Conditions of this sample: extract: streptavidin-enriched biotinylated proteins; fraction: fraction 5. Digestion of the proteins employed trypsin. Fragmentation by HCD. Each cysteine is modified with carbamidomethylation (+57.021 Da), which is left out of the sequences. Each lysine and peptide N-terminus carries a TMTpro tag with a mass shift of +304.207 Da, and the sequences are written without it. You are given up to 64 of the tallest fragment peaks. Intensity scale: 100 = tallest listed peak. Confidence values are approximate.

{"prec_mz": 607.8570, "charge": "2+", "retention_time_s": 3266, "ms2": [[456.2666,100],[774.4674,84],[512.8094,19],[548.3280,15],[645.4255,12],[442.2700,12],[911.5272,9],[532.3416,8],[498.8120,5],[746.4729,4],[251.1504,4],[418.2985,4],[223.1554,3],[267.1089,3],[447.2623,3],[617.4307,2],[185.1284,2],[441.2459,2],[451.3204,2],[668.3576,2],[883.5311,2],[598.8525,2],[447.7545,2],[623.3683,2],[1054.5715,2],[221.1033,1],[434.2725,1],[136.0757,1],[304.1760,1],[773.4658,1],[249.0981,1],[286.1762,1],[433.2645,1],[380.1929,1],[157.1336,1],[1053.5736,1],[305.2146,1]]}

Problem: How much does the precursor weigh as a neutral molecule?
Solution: 1213.699 Da = 2 × (m/z − 1.00728).

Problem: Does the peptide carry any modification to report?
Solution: None.

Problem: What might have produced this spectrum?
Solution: LNLEHIAT [0.99]

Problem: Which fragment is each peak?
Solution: 157.1336 = int. IA-CO; 185.1284 = int. IA; 223.1554 = int. HI-CO; 249.0981 = int. EH-H2O; 251.1504 = int. HI; 267.1089 = int. EH; 286.1762 = y3-H2O; 305.2146 = intact tag; 380.1929 = int. LEH; 418.2985 = b1; 441.2459 = y4; 447.2623 = b5-H2O^2+; 447.7545 = b5-NH3^2+; 456.2666 = b5^2+; 512.8094 = b6^2+; 532.3416 = b2; 548.3280 = b7^2+; 598.8525 = p-H2O^2+; 617.4307 = a3; 645.4255 = b3; 746.4729 = a4; 774.4674 = b4; 883.5311 = a5; 911.5272 = b5

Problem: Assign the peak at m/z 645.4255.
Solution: The peak at m/z 645.4255 comes from b3, that is, the first 3 residues (LNL), charge 1+.

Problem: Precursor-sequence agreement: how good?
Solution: Theoretical m/z = 607.8568, thus error = +0.3 ppm.

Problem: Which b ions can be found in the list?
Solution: b1, b2, b3, b4, b5, b6 and b7.